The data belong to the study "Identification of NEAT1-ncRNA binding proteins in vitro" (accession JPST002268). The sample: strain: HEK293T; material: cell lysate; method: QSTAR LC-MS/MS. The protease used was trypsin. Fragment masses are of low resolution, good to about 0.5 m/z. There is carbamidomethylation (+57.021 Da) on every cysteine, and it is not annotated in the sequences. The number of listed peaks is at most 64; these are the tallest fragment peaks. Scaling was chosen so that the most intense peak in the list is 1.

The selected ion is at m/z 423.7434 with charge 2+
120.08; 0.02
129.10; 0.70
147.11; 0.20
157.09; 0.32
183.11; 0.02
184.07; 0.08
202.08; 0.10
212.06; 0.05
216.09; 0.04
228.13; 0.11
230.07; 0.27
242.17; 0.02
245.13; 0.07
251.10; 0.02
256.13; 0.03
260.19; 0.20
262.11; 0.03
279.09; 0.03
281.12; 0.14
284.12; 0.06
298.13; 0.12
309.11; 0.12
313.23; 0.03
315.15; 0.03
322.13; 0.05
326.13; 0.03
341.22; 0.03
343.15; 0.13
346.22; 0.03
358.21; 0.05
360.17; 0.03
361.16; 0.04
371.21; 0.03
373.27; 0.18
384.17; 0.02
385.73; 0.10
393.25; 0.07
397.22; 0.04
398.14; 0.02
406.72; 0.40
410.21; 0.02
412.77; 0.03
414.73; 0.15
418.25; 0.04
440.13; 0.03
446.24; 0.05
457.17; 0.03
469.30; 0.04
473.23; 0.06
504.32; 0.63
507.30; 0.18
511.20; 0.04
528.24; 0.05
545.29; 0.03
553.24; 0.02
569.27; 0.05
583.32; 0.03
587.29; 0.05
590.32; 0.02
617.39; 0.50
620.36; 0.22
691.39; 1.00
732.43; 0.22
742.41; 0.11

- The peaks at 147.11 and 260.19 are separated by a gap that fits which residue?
  Peak-to-peak difference 113.08; matches leucine or isoleucine (L/I), residue mass 113.08.

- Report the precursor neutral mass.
  With 1.00728 as the proton mass, (m/z − 1.00728) × 2 = 845.472 Da.

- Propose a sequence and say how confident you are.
  QTLDELK (0.98)

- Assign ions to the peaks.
  147.11	y1
260.19	y2
504.32	y4
617.39	y5
309.11	y5^2
230.07	b2
343.15	b3
587.29	b5
129.10	y1-H2O
242.17	y2-H2O
371.21	y3-H2O
212.06	b2-H2O
326.13	b3-NH3
440.13	b4-H2O
569.27	b5-H2O
202.08	a2
315.15	a3
414.73	prec-H2O^2

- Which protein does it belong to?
  Protein FAM53C (FAM53C, Q9NYF3), residues 12 to 18.

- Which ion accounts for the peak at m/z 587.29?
  The ion b5 gives the peak at m/z 587.29; it corresponds to the first 5 residues (QTLDE), charge 1+.

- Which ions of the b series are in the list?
  b2, b3 and b5.